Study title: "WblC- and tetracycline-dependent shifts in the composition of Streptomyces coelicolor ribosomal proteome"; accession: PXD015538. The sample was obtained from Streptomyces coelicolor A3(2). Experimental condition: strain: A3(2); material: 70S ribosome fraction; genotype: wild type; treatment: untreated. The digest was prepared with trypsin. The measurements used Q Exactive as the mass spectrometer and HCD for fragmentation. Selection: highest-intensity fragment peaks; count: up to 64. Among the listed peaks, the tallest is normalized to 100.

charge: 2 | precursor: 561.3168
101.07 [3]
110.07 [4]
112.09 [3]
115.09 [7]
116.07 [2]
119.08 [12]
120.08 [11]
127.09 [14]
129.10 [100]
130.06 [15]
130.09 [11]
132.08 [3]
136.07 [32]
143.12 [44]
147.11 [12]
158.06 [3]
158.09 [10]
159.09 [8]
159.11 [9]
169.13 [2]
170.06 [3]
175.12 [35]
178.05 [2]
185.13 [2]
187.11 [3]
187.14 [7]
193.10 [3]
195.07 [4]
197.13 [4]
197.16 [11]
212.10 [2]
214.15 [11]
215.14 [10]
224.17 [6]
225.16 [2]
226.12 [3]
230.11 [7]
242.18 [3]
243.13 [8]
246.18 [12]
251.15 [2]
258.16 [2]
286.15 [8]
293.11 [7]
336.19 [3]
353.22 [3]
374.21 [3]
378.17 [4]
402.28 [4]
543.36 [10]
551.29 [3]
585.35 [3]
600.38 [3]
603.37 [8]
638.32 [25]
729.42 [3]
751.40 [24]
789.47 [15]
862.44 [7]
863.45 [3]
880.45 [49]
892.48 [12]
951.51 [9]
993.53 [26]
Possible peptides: {"KLEISGVGYR": "99%"}
Mods: none
Precursor mass error: -4.5 ppm
Share of listed intensity explained: 34%
Backbone bonds with an ion: 6 of 9
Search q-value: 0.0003
Protein: Large ribosomal subunit protein uL6 (rplF, P46786)
Location: 87-96
Peak identities: 880.45 [y8], 175.12 [y1], 136.07 [imm. Y], 993.53 [y9], 638.32 [y6], 751.40 [y7], 158.09 [y1-NH3], 862.44 [y8-H2O], 224.17 [b2-H2O], 378.17 [y3-NH3], 242.18 [b2], 551.29 [y5], 353.22 [b3-H2O], 112.09 [imm. R-NH3], 225.16 [b2-NH3]